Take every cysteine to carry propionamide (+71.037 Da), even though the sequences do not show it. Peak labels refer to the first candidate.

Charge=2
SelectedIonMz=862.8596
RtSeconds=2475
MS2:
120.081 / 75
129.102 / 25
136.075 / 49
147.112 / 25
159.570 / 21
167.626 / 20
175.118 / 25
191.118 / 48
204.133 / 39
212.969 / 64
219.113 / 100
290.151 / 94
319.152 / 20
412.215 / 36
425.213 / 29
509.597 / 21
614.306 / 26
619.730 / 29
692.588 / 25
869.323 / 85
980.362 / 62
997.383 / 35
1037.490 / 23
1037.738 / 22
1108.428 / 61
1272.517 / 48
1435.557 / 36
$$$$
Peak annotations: 147.112 y1, 204.133 y2, 869.323 y8, 997.383 y9, 1272.517 y11, 1435.557 y12, 219.113 b2, 290.151 b3, 129.102 y1-18, 980.362 y9-17, 1108.428 y10-17, 191.118 a2, 120.081 F immonium, 136.075 Y immonium
ID: FAAYFQQGDM[Dioxidation]ESNGK
Assignment confidence: 85%
Alternatives: none close
Backbone bonds with an ion: 7 of 14
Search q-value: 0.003

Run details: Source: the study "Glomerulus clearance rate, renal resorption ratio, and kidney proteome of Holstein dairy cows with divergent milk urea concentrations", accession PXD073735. Taxonomy: Bos taurus. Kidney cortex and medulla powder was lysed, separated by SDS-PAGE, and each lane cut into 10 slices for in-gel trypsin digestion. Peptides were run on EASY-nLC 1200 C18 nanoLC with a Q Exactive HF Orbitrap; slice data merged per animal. Experimental condition: strain: German Holstein; material: kidney cortex and medulla; medium: total mixed ration, 15% crude protein. Protease: trypsin. These spectra were measured on Q Exactive HF.